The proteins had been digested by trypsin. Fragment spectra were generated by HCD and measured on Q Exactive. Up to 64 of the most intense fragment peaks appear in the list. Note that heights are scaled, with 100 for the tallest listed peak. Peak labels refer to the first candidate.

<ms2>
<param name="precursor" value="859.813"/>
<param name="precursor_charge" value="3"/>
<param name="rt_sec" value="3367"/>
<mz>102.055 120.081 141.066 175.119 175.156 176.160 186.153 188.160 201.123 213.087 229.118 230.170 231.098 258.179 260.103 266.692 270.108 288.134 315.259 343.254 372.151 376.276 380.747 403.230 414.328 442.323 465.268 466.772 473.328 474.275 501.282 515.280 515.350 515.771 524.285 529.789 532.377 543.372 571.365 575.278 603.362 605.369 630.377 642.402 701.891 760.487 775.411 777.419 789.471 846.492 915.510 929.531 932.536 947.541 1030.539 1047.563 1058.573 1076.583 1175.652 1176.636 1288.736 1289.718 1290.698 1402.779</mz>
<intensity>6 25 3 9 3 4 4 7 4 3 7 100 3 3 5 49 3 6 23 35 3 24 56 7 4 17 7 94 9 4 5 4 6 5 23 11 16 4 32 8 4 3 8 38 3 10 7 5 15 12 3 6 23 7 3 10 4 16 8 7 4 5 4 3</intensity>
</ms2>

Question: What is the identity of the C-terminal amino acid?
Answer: K (lysine).

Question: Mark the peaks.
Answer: 102.055 = immonium E, 120.081 = immonium F, 201.123 = int(VE-CO), 213.087 = int(TE-H2O), 229.118 = int(VE), 230.170 = intact tag, 231.098 = int(TE), 258.179 = y2-NH3²⁺, 266.692 = y2²⁺, 315.259 = a1, 343.254 = b1, 376.276 = y1, 380.747 = y4²⁺, 414.328 = a2, 442.323 = b2, 466.772 = y6²⁺, 515.280 = y7-H2O²⁺, 515.350 = y2-NH3, 515.771 = y7-NH3²⁺, 524.285 = y7²⁺, 532.377 = y2, 543.372 = a3, 571.365 = b3, 630.377 = y3-NH3, 642.402 = b4, 701.891 = y10²⁺, 760.487 = y4, 789.471 = b5, 846.492 = b6, 915.510 = y6-NH3, 929.531 = b7-H2O, 932.536 = y6, 947.541 = b7, 1030.539 = y7-NH3, 1047.563 = y7, 1058.573 = b8-H2O, 1076.583 = b8, 1175.652 = b9, 1288.736 = b10, 1402.779 = y10

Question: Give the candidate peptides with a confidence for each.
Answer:
- [+229.1629]-IVEAFGTEVLLEN[+0.9840]GDIDRK[+229.1629] - almost certain, 99%

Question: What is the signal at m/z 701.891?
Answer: The peak at m/z 701.891 belongs to y10²⁺, i.e. the last 10 residues (LLENGDIDRK), charge 2+.